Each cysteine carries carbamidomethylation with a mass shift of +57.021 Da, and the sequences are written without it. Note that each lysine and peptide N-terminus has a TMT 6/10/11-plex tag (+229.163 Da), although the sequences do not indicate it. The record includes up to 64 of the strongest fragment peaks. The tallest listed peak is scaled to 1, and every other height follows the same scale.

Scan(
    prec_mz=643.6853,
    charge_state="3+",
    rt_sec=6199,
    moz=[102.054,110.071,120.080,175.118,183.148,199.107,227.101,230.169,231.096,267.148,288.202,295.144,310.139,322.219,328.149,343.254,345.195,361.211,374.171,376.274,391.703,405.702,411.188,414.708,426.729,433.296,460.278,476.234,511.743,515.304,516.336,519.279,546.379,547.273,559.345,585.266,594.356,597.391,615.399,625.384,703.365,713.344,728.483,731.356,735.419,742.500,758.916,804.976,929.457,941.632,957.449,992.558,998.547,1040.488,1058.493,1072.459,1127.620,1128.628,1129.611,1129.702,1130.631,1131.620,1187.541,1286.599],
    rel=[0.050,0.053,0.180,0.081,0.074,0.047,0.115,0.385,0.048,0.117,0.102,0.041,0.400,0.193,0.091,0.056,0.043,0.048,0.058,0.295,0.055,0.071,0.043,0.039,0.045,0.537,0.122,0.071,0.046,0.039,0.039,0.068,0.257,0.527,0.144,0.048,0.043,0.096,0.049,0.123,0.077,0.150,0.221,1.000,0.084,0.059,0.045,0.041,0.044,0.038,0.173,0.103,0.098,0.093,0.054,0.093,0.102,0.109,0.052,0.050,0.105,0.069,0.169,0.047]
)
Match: DMAPSPETEVPLGK, probability 99%
PTMs: only the fixed ones
Precursor error: +0.5 ppm
Intensity explained: 63%
Protein match: Microtubule-associated protein (MAP4, A0ABI8AQJ9)
Residues: 468-481
Measured neutral mass: 1928.034 Da
Interpreted peaks: y1 at 376.274, y2 at 433.296, y3 at 546.379, y4++ at 322.219, y5 at 742.500, b1 at 345.195, b2 at 476.234, b3 at 547.273, b5 at 731.356, b7 at 957.449, b8 at 1058.493, b9 at 1187.541, b10 at 1286.599, b5-H2O at 713.344, b8-H2O at 1040.488, a3 at 519.279, a5 at 703.365, a7 at 929.457, PE-CO internal at 199.107, PE internal at 227.101, ET internal at 231.096, PET-H2O internal at 310.139, PET internal at 328.149, PSPE internal at 411.188, imm. E at 102.054, intact tag at 230.169

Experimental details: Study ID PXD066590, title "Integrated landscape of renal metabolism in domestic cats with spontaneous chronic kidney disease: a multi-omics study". Taxon: Felis catus. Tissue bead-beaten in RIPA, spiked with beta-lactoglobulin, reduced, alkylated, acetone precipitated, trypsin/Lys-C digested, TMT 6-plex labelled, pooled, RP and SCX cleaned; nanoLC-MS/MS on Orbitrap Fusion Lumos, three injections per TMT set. Conditions of this sample: material: kidney cortex. Protein cleavage by trypsin. Source instrument: Orbitrap Fusion Lumos.